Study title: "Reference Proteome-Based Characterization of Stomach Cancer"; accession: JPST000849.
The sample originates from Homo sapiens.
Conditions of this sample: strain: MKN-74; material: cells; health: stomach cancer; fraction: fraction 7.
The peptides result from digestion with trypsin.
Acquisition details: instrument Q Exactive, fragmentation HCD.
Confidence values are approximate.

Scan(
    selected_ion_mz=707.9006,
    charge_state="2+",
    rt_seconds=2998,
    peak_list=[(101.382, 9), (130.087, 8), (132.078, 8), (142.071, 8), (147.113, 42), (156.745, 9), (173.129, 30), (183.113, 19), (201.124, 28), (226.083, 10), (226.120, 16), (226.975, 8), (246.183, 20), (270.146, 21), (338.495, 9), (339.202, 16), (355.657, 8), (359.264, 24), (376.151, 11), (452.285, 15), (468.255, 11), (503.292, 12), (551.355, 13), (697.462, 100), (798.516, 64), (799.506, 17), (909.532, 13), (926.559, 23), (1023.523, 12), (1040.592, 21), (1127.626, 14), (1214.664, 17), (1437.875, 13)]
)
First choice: ISSSNQTPQILVK
Match probability: 99%
Modifications: none
Chemical formula: C61H107N17O21
Calculated mass: 1413.7827 Da
Precursor mass error: +2.8 ppm
Explained intensity: 78%
Backbone bonds with an ion: 9 of 12
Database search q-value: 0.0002
Protein: A-kinase anchor protein 9 (AKAP9, Q99996)
Residues: 2788-2800
Protein's organism: Homo sapiens
Neutral mass: 1413.787 Da
Order not fixed by the main ion series: I1-S2, P8-I10
Labelled peaks:
130.087: y1-NH3
147.113: y1
173.129: a2
183.113: b2-H2O
201.124: b2
226.120: int. PQ
246.183: y2
270.146: b3-H2O
339.202: int. PQI
359.264: y3
452.285: int. PQIL
551.355: int. PQILV
697.462: y6
798.516: y7
909.532: y8-NH3
926.559: y8
1040.592: y9
1127.626: y10
1214.664: y11